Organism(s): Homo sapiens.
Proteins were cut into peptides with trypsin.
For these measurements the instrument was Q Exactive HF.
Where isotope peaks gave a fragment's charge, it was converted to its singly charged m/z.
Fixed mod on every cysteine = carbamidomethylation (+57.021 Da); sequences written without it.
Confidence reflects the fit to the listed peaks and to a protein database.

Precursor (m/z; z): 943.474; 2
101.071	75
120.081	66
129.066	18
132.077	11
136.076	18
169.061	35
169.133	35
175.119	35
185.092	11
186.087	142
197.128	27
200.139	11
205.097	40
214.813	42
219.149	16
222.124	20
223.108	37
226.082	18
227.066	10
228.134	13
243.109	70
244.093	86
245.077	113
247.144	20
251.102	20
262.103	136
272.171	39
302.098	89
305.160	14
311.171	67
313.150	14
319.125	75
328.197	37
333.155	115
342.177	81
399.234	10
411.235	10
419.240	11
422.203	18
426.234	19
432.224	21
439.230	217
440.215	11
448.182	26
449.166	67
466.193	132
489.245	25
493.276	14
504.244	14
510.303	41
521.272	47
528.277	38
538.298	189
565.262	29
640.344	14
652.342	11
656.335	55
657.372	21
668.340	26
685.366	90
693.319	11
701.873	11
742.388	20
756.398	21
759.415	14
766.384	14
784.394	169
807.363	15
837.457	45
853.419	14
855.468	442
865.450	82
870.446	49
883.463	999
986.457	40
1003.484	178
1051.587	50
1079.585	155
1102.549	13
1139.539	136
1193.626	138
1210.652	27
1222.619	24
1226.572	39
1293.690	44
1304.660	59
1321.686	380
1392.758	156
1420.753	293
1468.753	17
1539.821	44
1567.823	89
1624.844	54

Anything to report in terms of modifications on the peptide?
No modification to report.

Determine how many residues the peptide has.
16 amino acid residues.

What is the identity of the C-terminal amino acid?
Aspartate, symbol D.

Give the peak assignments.
y2 +QD 262.103, y3 +G 319.125, y4 +F 466.193, y5 +V 565.262, y6 +Q 693.319, y7 +N 807.363, y9 +PV 1003.484, y10 +V 1102.549, b3 +ERL 399.234, b4 +E 528.277, b5 +Q 656.335, b6 +Q 784.394, b7 +V 883.463, b9 +PV 1079.585, b10 +N 1193.626, b11 +Q 1321.686, b12 +V 1420.753, b13 +F 1567.823, b14 +G 1624.844, y2-18 244.093, y2-17 245.077, y3-17 302.098, y4-18 448.182, y4-17 449.166, y9-17 986.457, y15-17^2 870.446, b6-18 766.384, b7-18 865.450, b11-17 1304.660, b11-18^2 652.342, b12-18^2 701.873, a6 756.398, a7 855.468, a9 1051.587, a11 1293.690, a12 1392.758, a13 1539.821, int. VP-28 169.133, int. GQ 186.087, int. VP 197.128, int. QV-28 200.139, int. FG 205.097, int. VF-28 219.149, int. QV 228.134, int. NQ 243.109, int. VF 247.144, int. PVN 311.171, int. FGQ 333.155, int. VNQ 342.177, int. QVFG 432.224, int. PVNQ 439.230, int. NQVF 489.245, int. PVNQV 538.298, int. PVNQVF 685.366, Imm-Q 101.071, Imm-F 120.081

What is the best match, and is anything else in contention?
ERLEQQVPVNQVFGQD
Posterior probability: 99%
Other contenders: none

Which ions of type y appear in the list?
y2, y3, y4, y5, y6, y7, y9 and y10.

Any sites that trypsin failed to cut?
1 found, after R2.